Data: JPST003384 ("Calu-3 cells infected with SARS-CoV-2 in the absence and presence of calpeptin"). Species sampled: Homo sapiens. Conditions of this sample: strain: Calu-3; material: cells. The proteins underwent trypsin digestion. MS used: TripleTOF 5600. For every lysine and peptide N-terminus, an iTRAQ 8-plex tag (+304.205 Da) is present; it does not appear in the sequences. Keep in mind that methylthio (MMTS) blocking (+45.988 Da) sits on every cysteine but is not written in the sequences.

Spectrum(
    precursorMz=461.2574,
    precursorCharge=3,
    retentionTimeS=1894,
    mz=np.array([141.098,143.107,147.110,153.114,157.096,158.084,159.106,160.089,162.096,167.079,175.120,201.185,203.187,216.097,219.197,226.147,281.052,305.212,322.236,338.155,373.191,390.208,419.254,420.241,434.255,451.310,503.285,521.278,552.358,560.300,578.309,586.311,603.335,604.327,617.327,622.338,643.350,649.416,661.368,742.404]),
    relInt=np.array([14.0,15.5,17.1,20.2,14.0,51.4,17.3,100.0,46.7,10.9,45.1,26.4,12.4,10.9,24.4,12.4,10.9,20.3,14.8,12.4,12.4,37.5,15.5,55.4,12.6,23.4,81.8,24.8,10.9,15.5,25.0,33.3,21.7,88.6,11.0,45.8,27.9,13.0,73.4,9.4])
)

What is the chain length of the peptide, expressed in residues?
Length: 10 residues.

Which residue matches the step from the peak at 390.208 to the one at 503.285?
For a gap of 113.077, the match is leucine or isoleucine (L/I), with residue mass 113.084.

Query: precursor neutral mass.
1380.750 Da. Working: subtract the proton mass 1.00728 from the m/z, then multiply by 3.

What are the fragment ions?
175.120: y1 +R
390.208: y3 +SQ
503.285: y4 +L
661.368: y6 +GT
420.241: b1 +D
521.278: b2 +T
622.338: b3 +T
643.350: y6-H2O
604.327: b3-H2O
216.097: internal SQ
305.212: whole tag

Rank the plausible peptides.
DTTVGTLSQR
Confidence: 99%

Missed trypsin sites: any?
Missed cleavages: none.

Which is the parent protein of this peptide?
26S proteasome non-ATPase regulatory subunit 7 (PSMD7, P51665), residues 181 to 190.

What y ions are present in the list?
y1, y3, y4 and y6.

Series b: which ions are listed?
b1, b2 and b3.